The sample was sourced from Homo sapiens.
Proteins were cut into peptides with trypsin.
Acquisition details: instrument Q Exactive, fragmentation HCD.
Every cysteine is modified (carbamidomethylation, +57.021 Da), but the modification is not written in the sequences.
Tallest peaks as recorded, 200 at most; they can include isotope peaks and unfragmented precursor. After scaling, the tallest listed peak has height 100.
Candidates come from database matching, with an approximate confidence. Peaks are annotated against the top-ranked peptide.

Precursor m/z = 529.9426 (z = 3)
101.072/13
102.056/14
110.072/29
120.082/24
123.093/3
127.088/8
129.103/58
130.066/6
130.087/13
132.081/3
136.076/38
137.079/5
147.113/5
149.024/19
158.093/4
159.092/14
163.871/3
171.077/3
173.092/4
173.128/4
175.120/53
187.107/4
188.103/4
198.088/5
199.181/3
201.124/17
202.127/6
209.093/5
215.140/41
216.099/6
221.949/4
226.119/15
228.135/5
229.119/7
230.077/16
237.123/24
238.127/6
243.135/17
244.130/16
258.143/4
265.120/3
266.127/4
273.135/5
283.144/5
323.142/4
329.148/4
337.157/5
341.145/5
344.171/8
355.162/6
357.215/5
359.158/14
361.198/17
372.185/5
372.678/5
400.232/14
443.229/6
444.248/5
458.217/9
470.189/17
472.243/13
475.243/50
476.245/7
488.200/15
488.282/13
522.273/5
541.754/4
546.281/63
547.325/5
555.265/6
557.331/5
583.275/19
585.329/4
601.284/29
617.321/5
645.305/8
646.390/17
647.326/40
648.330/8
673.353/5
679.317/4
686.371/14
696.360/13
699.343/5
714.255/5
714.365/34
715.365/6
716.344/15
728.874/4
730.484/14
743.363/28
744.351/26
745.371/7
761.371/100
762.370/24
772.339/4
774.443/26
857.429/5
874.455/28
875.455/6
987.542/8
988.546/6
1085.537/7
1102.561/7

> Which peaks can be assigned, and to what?
175.120 → y1+ +R
361.198 → y2+ +W
475.243 → y3+ +N
546.281 → y4+ +A
647.326 → y5+ +T
761.371 → y6+ +N
874.455 → y7+ +I
987.542 → y8+ +L
1102.561 → y9+ +D
673.353 → y11++ +DK
243.135 → b2+ +IE
601.284 → b5+ +DKD
714.365 → b6+ +L
158.093 → y1-NH3+
344.171 → y2-NH3+
458.217 → y3-NH3+
743.363 → y6-H2O+
744.351 → y6-NH3+
372.185 → y6-H2O++
372.678 → y6-NH3++
857.429 → y7-NH3+
1085.537 → y9-NH3+
728.874 → y12-H2O++
583.275 → b5-H2O+
696.360 → b6-H2O+
215.140 → a2+
686.371 → a6+
173.092 → internal TA
188.103 → internal NT-CO
198.088 → internal NT-H2O
201.124 → internal DL-CO
216.099 → internal NT
228.135 → internal IN
229.119 → internal DL
244.130 → internal DK
357.215 → internal KDL
359.158 → internal DKD
472.243 → internal DKDL
488.200 → internal EDKD
102.056 → immonium E
159.092 → immonium W
202.127 → internal DL-CO iso1
476.245 → y3+ iso1
648.330 → y5+ iso1
715.365 → b6+ iso1
762.370 → y6+ iso1
875.455 → y7+ iso1
988.546 → y8+ iso1

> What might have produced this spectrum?
  IEDKDLINTANWR (secure)

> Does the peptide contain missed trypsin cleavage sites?
After K4; 1 in total.

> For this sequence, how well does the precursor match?
The theoretical m/z is 529.9424, which gives an error of +0.4 ppm.

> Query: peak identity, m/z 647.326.
m/z 647.326 is y5+: the last 5 residues (TANWR), charge 1+.

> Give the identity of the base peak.
m/z 761.371, ion y6+, the last 6 residues (NTANWR), charge 1+.